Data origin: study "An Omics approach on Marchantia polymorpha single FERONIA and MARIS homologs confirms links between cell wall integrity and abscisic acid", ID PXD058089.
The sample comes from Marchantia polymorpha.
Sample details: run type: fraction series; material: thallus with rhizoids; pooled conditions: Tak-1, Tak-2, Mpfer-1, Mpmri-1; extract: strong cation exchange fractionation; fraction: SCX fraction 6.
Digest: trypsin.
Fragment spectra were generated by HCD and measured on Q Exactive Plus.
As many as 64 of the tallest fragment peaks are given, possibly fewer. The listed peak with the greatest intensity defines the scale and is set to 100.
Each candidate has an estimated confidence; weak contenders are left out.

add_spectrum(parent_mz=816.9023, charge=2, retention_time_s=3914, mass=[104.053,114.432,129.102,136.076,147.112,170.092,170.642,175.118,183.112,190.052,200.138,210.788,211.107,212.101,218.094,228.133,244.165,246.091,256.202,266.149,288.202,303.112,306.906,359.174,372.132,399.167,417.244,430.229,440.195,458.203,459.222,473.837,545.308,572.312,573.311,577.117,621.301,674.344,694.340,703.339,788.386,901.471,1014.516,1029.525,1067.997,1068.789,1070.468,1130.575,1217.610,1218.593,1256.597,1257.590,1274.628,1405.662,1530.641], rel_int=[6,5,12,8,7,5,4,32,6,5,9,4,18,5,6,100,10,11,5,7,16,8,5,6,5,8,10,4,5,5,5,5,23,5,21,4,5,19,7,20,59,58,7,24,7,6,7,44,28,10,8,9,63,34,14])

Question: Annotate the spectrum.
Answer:
175.12 → y1
288.20 → y2
417.24 → y3
545.31 → y4
674.34 → y5
788.39 → y6
901.47 → y7
1029.53 → y8
1130.58 → y9
1217.61 → y10
1274.63 → y11
1405.66 → y12
703.34 → y12²⁺
228.13 → b2
359.17 → b3
211.11 → b2-NH3
399.17 → b4-NH3
200.14 → a2
218.09 → int. NM-CO
246.09 → int. NM
303.11 → int. NMG
430.23 → int. STQL
104.05 → Imm-M

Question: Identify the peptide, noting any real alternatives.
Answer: LNMGSTQLNEQELR (prob. 99%)

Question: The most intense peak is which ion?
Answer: The annotation at m/z 228.133 is b2, which stands for the first 2 residues (LN), charge 1+.

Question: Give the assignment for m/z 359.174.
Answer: Ion: b3. m/z: 359.174. Corresponds to the first 3 residues (LNM), charge 1+.

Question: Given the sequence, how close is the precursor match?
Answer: A theoretical m/z of 816.9041 puts the error at -2.2 ppm.